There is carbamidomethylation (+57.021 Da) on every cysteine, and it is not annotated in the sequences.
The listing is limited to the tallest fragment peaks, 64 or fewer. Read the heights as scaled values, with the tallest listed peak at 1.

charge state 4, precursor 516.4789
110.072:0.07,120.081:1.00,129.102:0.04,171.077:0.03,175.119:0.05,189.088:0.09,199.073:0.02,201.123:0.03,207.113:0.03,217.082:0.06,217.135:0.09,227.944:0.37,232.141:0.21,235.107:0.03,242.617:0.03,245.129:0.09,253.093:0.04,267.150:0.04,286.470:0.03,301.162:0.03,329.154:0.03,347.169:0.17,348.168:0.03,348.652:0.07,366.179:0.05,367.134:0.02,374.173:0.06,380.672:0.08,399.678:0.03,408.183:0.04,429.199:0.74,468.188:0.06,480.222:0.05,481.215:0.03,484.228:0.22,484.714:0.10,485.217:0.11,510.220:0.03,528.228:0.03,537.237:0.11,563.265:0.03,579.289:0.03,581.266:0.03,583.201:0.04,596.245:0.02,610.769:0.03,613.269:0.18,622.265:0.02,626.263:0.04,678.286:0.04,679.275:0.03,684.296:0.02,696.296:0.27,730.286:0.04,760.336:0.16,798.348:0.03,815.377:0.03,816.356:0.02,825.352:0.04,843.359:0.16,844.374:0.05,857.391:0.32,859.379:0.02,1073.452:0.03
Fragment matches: {"110.072": "immonium H", "120.081": "immonium F", "175.119": "y1+", "189.088": "internal TD-CO", "199.073": "internal TD-H2O", "201.123": "a2+", "207.113": "internal FS-CO", "217.082": "internal TD", "217.135": "internal PF-CO", "232.141": "y2+", "235.107": "internal FS", "242.617": "y4++", "245.129": "internal PF", "253.093": "internal DH", "286.470": "y7+++", "347.169": "y3+", "348.168": "b3-H2O+", "348.652": "b6++", "366.179": "b3+", "367.134": "internal DHN", "374.173": "internal EPF", "380.672": "y6++", "429.199": "y7++", "468.188": "internal DHNT", "480.222": "b4+", "484.228": "y4+", "484.714": "y8-H2O++", "485.217": "y8-H2O++ isotope", "528.228": "y9-H2O++", "537.237": "y9++", "581.266": "b5+", "596.245": "y5-NH3+", "610.769": "y10++", "613.269": "y5+", "678.286": "b6-H2O+", "679.275": "b6-NH3+", "696.296": "b6+", "760.336": "y6+", "825.352": "b7-H2O+", "843.359": "b7+", "857.391": "y7+"}
Best candidate: LDHNTDFFSEPFEHN[Deamidated]GR [near certain]
Modified residues: deamidation on N15; Molecular formula: C91H123N25O31; Theoretical neutral mass: 2061.8817 Da; Share of listed intensity explained: 82%; Bond coverage: 13 of 16; Precursor neutral mass: 2061.886 Da; Residues the ladder does not order: L1-H3, S9-E10

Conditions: Organisms in this study: Mus musculus and Heterocephalus glaber. Sample details: extract: in-gel tryptic digest. The peptides come from proteins digested with trypsin. For these measurements the instrument was Orbitrap Exploris 480 and fragmentation was done by HCD.